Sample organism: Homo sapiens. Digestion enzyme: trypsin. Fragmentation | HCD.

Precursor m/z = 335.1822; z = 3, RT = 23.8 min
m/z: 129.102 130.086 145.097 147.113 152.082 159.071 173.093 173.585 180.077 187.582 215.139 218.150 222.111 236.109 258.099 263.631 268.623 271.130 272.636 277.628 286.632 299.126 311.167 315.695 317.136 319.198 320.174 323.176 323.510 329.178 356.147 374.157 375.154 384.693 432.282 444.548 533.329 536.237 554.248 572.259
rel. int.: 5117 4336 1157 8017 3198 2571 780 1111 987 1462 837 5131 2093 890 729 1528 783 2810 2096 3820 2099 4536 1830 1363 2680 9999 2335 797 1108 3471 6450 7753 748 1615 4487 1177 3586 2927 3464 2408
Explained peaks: 129.102 y1-H2O+ | 130.086 y1-NH3+ | 145.097 TA-CO internal | 147.113 y1+ | 152.082 a1+ | 159.071 b2++ | 173.093 TA internal | 180.077 b1+ | 187.582 b3++ | 215.139 TI internal | 218.150 y2+ | 236.109 b4++ | 277.628 b5-H2O++ | 286.632 b5++ | 299.126 b2-H2O+ | 315.695 y6++ | 317.136 b2+ | 319.198 y3+ | 329.178 precursor-H2O+++ | 356.147 b3-H2O+ | 374.157 b3+ | 384.693 b7-H2O++ | 432.282 y4+ | 533.329 y5+ | 554.248 b5-H2O+ | 572.259 b5+
Putative peptide: [+42.0106]-HHGPTITAK
Estimated probability: 99%
PTMs: acetylation on the N-terminus
Chemical formula: C44H70N14O13
Theoretical neutral mass: 1002.5247 Da
Precursor mass error: +0.1 ppm
Bond coverage: 8 of 8
Protein: Protein AMBP (AMBP, P02760)
Taxon: Homo sapiens